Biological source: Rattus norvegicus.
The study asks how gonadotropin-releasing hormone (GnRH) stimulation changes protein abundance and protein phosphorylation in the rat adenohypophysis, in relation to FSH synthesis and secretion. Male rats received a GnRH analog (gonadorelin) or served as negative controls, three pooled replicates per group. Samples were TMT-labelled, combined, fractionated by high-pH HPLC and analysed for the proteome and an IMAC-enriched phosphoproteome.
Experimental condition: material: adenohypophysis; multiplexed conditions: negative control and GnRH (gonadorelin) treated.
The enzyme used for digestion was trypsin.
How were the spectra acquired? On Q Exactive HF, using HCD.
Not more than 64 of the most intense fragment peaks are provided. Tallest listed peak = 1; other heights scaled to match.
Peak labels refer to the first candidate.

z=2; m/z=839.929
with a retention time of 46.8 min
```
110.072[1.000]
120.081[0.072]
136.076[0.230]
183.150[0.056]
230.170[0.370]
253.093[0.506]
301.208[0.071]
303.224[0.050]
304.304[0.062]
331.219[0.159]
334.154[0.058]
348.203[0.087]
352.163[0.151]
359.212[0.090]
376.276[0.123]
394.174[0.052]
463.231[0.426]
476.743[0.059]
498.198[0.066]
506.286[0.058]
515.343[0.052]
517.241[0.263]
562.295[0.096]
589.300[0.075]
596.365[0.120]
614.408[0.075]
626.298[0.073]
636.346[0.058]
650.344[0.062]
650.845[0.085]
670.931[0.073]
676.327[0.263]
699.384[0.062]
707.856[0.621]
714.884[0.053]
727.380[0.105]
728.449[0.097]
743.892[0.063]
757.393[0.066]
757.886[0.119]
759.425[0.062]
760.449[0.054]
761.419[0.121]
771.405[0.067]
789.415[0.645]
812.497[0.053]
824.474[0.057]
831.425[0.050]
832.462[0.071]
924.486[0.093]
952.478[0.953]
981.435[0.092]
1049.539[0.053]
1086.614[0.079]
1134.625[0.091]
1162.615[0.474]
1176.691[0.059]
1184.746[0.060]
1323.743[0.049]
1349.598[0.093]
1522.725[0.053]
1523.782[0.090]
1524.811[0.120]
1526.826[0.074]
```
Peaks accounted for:
  517.241 y4+
  727.380 y6+
  301.208 b1+
  589.300 b3+
  676.327 b4+
  789.415 b5+
  952.478 b6+
  1049.539 b7+
  1162.615 b8+
  650.344 b9++
  707.856 b10++
  757.393 b11++
  771.405 b5-H2O+
  761.419 a5+
  924.486 a6+
  1134.625 a8+
  831.425 prec-NH3++
  253.093 HD internal
  348.203 PLH internal
  352.163 HDV internal
  463.231 PLHD internal
  110.072 H immonium
  120.081 F immonium
  136.076 Y immonium
  230.170 whole tag
  650.845 b9++ isotope
Call: [+229.1629]-AC[+57.0215]QSIYPLHDVF
Confidence: 0.99
Mods: a TMT 6/10/11-plex tag on the N-terminus and carbamidomethylation on C2; Chemical formula: C74[13C]4H116N17[15N]O21S; Theoretical neutral mass: 1677.8388 Da; Explained intensity: 71%; Backbone bonds with an ion: 10 of 11; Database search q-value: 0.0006; Precursor neutral mass: 1677.843 Da; Termini: one end was not made by the enzyme